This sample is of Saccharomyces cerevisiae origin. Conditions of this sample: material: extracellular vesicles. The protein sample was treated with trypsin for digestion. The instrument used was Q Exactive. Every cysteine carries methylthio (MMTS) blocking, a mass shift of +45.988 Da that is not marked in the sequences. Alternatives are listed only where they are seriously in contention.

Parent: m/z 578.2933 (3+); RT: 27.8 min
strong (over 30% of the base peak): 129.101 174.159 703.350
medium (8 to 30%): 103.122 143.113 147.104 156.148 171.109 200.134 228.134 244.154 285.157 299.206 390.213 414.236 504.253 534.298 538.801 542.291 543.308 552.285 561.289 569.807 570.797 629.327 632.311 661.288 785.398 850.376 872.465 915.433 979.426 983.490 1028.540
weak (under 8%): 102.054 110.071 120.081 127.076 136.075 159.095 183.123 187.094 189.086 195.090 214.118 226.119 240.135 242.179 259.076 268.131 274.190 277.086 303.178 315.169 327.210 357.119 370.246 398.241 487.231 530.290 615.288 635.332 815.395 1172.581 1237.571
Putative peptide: LGGVAVSGLEM[Oxidation]AQNSQR (prob. 99%)
Mods: oxidation on M11; Elemental formula: C70H121N23O26S; Precursor error: +0.4 ppm; Bonds covered: 8 of 16; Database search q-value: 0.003; Source protein: NADP-specific glutamate dehydrogenase 1 (GDH1, P07262); Residues: 375-391; Taxon: Saccharomyces cerevisiae; Precursor neutral mass: 1731.858 Da; Cleavage: one end was not made by the enzyme
Fragment annotation: 102.054 (imm(E)), 187.094 (y3-NH3++), 214.118 (internal-GGV), 228.134 (b3), 285.157 (internal-GGVA), 303.178 (y2), 315.169 (internal-AVSG), 370.246 (a5), 390.213 (y3), 398.241 (b5), 487.231 (y4-NH3), 504.253 (y4), 615.288 (y5-NH3), 632.311 (y5), 703.350 (y6), 915.433 (y8-CH4SO), 979.426 (y8)